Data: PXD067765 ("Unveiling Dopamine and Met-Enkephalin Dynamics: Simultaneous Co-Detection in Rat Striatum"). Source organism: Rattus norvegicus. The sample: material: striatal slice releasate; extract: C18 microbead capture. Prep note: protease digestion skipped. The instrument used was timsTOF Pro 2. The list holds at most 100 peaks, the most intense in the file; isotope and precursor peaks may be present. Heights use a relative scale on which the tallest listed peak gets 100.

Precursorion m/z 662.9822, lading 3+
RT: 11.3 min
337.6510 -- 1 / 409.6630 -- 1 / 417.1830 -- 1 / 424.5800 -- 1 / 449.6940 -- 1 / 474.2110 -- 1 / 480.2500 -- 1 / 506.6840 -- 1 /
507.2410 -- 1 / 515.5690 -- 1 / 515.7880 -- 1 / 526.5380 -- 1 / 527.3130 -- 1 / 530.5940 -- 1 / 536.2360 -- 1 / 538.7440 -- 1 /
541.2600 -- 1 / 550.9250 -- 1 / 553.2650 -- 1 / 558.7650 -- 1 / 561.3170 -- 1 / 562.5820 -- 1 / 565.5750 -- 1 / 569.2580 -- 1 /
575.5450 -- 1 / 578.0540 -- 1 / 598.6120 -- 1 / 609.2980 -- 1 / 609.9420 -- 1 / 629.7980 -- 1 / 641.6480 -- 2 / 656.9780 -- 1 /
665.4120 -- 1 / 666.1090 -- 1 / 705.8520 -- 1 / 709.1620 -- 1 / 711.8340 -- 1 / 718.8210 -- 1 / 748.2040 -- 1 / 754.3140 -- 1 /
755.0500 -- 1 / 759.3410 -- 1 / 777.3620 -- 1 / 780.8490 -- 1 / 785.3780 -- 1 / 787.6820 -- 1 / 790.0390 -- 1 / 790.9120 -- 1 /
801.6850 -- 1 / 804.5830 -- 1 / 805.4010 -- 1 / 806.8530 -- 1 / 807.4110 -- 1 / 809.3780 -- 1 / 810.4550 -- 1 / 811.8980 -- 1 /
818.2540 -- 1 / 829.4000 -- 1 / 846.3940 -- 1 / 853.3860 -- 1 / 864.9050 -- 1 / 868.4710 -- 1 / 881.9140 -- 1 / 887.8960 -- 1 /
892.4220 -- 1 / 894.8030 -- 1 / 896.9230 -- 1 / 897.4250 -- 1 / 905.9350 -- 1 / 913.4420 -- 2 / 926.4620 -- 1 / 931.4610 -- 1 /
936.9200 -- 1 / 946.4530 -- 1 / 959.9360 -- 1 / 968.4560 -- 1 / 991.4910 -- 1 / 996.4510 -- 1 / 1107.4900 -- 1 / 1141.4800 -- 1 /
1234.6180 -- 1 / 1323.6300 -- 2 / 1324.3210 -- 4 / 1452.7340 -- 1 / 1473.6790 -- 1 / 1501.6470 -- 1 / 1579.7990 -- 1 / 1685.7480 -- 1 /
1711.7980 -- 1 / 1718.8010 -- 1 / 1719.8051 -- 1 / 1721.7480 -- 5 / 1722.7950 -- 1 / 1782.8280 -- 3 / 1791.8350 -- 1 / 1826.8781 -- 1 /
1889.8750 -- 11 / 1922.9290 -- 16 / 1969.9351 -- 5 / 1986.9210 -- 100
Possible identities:
1. PPAPM[Oxidation]QDRSPSPRHPDVS (prob. 0.55)
2. another sequence or form (prob. 0.45)
Precursor neutral mass: 1985.925 Da
Interpreted peaks: y4 417.1830, y5-18 536.2360, b10-17(2+) 538.7440, y11-17(2+) 609.2980, p-64(3+) 641.6480, p-18(3+) 656.9780, b14-17(2+) 777.3620, y7 807.4110, y16-18(2+) 887.8960, b8-17 892.4220, y16(2+) 896.9230, y16(2+) M+1 897.4250, y17-17(2+) 936.9200, a9 968.4560, y9 991.4910, b9 996.4510, y11 1234.6180, y15 1721.7480, b16 1782.8280, y17 1889.8750, p 1986.9210